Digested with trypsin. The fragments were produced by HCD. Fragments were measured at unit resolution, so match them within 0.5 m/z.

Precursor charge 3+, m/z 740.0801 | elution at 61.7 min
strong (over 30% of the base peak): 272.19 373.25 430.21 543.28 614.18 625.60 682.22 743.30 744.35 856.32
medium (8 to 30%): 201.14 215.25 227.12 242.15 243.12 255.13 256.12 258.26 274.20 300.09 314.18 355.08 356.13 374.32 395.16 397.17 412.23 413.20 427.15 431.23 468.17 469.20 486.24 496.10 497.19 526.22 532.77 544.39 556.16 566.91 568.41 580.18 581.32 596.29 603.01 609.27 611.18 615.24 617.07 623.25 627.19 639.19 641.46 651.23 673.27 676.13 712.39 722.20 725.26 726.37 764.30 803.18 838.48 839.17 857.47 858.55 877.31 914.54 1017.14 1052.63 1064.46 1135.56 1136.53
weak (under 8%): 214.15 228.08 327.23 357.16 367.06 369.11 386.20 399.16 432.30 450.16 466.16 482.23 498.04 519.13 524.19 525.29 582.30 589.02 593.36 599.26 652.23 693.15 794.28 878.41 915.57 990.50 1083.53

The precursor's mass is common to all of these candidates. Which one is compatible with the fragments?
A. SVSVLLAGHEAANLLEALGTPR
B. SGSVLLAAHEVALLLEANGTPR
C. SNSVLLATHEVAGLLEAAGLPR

A
b and y ions matched to peaks: 22 for A, 15 for B and 6 for C.

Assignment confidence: confident
Ions assigned: 272.19: y2, 430.21: y4, 543.28: y5, 614.18: y6, 743.30: y7, 856.32: y8, 1083.53: y10, 274.20: b3, 486.24: b5, 599.26: b6, 497.19: b10^2+, 1064.46: b11, 532.77: b11^2+, 1135.56: b12, 568.41: b12^2+, 625.60: b13^2+, 682.22: b14^2+, 803.18: b16^2+, 255.13: y2-17, 412.23: y4-18, 525.29: y5-18, 526.22: y5-17, 596.29: y6-18, 468.17: b5-18, 355.08: b4-18 or y3-18, 373.25: y3 or b4, 838.48: b17^2+ or y8-18, 431.23: y4 isotope, 544.39: y5 isotope, 615.24: y6 isotope, 744.35: y7 isotope, 857.47: y8 isotope